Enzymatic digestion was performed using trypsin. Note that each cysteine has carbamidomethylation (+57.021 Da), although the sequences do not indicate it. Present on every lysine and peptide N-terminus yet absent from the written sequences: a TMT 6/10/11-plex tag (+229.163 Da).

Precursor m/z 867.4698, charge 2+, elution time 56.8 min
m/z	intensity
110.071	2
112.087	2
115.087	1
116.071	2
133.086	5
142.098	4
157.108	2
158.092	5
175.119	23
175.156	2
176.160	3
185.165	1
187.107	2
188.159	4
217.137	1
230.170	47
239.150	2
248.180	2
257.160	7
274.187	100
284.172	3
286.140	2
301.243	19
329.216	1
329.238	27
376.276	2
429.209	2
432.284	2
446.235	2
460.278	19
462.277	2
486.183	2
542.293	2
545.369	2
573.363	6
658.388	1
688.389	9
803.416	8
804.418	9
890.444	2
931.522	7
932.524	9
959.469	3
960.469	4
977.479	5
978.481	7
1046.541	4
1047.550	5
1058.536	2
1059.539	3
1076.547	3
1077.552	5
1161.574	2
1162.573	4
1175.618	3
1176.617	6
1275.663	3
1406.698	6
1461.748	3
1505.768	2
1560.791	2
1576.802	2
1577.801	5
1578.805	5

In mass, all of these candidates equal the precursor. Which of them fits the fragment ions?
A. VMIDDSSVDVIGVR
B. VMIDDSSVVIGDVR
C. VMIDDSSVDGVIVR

Answer: B

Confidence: confident, 99%
Fragment annotation: 112.087 [imm. R-NH3] | 157.108 [y1-H2O] | 158.092 [y1-NH3] | 175.119 [y1] | 187.107 [int SV] | 230.170 [whole tag] | 257.160 [y2-NH3] | 274.187 [y2] | 286.140 [int IGD] | 301.243 [a1] | 329.238 [b1] | 429.209 [y4-NH3] | 432.284 [a2] | 446.235 [y4] | 460.278 [b2] | 542.293 [y5-NH3] | 545.369 [a3] | 573.363 [b3] | 658.388 [y6] | 688.389 [b4] | 803.416 [b5] | 890.444 [b6] | 931.522 [y9] | 959.469 [b7-H2O] | 977.479 [b7] | 1046.541 [y10] | 1047.550 [y10 M+1] | 1058.536 [b8-H2O] | 1059.539 [b8-H2O M+1] | 1076.547 [b8] | 1161.574 [y11] | 1175.618 [b9]